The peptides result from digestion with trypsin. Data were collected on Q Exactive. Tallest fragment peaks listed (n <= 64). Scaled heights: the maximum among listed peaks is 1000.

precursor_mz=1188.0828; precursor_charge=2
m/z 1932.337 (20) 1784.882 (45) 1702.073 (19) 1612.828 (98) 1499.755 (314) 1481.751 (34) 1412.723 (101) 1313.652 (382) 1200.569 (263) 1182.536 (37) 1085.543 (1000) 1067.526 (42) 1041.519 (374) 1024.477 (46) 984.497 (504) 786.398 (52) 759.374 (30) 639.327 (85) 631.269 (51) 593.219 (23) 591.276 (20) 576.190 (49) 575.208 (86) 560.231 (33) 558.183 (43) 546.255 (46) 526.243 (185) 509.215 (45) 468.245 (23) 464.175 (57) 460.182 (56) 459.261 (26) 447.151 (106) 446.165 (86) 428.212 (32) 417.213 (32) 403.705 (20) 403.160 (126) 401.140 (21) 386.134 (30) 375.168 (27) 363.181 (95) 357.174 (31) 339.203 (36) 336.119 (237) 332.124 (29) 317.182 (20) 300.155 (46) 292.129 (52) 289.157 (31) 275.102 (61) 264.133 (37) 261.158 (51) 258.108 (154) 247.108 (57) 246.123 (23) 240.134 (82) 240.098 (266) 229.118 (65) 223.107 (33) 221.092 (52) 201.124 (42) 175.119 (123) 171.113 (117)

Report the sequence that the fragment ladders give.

The 2+ precursor ion, m/z 1188.0828, has neutral mass 2374.151 Da.

The y ladder begins at 19.018 (water plus a proton) and is read from the C-terminus:
y1 175.119: +156.101 = R
y3 363.181: +188.062 = possibly G + M, or S + T
y4 526.243: +163.062 = Y
y5 639.327: +113.084 = L/I
y6 786.398: +147.071 = F
y8 984.497: +198.099 = possibly P + T
y9 1085.543: +101.046 = T
y10 1200.569: +115.026 = D
y11 1313.652: +113.083 = L/I
y12 1412.723: +99.071 = V
y13 1499.755: +87.032 = S
y14 1612.828: +113.073 = L/I
y16 1784.882: +172.054 = possibly D + G
Remainder from the last y ion to MH+: 590.28 = residues not identified by this step

b ions, from the N-terminus, starting at a proton (1.007):
b2 171.113: +170.106 = possibly A + V, or G + L/I
b3 300.155: +129.042 = E
b4 428.212: +128.057 = Q
b5 591.276: +163.064 = Y

These steps get as far as [170.106 Da]EQY[172.054 Da]LSVLDT[198.099 Da]FLY[188.062 Da]R, leaving the gaps open. Any L could be I.

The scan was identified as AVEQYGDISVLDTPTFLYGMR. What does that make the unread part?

AV accounts for the 170.106 gap (calc. 170.106).
GD accounts for the 172.054 gap (calc. 172.048).
PT accounts for the 198.099 gap (calc. 198.100).
GM accounts for the 188.062 gap (calc. 188.062).
Its calculated mass is 2374.151 Da, and the precursor gives 2374.151.

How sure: high, 99%
Marked peaks: 171.113: b2; 175.119: y1; 201.124: int(IS); 221.092: int(YG); 229.118: int(VE); 240.098: int(EQ-H2O); 258.108: int(EQ); 261.158: int(FL); 264.133: int(QY-CO); 292.129: int(QY); 300.155: b3; 336.119: int(YGD); 357.174: int(VEQ); 363.181: y3; 428.212: b4; 459.261: int(PTFL); 464.175: int(QYGD); 509.215: y4-NH3; 526.243: y4; 591.276: b5; 631.269: b6-NH3; 639.327: y5; 786.398: y6; 984.497: y8; 1067.526: y9-H2O; 1085.543: y9; 1200.569: y10; 1313.652: y11; 1412.723: y12; 1481.751: y13-H2O; 1499.755: y13; 1612.828: y14; 1784.882: y16